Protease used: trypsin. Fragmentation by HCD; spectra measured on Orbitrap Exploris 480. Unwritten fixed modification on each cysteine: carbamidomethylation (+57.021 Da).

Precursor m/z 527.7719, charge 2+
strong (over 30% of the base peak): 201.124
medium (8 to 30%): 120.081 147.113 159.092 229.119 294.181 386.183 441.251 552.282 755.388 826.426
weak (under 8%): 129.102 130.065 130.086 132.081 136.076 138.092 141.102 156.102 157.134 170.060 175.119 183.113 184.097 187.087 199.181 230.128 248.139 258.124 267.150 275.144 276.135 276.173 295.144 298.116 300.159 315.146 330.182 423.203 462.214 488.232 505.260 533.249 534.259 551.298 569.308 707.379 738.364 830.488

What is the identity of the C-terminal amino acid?
Lysine, symbol K.

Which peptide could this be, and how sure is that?
DLAWQFFK
Confidence in the match: 0.99

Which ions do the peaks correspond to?
120.081 (imm F); 129.102 (y1-H2O); 130.086 (y1-NH3); 147.113 (y1); 159.092 (imm W); 201.124 (a2); 229.119 (b2); 230.128 (int. AW-CO); 248.139 (int. QF-CO); 258.124 (int. AW); 267.150 (int. FF-CO); 276.135 (int. QF); 276.173 (y2-H2O); 294.181 (y2); 295.144 (int. FF); 300.159 (b3); 315.146 (int. WQ); 386.183 (int. AWQ); 423.203 (int. QFF); 441.251 (y3); 462.214 (int. WQF); 533.249 (int. AWQF); 551.298 (y4-H2O); 552.282 (y4-NH3); 569.308 (y4); 738.364 (y5-NH3); 755.388 (y5); 826.426 (y6)

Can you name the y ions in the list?
y1, y2, y3, y4, y5 and y6.

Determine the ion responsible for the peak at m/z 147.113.
m/z 147.113 is due to y1, that is, the last residue (K), charge 1+.

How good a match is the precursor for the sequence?
The m/z should be 527.7715 in theory, so the error is +0.8 ppm.

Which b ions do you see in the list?
b2 and b3.